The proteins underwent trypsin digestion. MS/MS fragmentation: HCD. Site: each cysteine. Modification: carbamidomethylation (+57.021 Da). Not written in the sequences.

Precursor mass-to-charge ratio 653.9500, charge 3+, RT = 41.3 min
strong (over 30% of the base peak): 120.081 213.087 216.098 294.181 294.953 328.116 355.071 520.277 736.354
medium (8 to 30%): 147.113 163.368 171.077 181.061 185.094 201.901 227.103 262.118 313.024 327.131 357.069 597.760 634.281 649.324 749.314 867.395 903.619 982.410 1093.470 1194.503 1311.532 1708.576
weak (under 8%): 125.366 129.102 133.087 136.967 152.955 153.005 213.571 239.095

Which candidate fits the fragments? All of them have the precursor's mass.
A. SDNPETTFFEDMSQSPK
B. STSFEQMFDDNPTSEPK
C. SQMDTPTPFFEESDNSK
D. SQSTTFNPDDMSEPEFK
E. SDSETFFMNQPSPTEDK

D fits best. The b and y ions that match come to 1 for A, 1 for B, 2 for C, 11 for D and 1 for E.

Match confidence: 99%
Peak identities: 520.28 -> y4, 736.35 -> y6, 328.12 -> int(PDD), 213.09 -> int(PD), 294.18 -> y2, 120.08 -> imm. F, 216.10 -> b2, 1194.50 -> y10, 982.41 -> y8, 867.40 -> y7, 634.28 -> b6-H2O, 1311.53 -> b12, 749.31 -> b7-NH3, 597.76 -> y10²⁺, 147.11 -> y1, 185.09 -> int(PD-CO), 649.32 -> y5, 262.12 -> int(FN), 227.10 -> int(EP), 327.13 -> int(NPD), 129.10 -> y1-H2O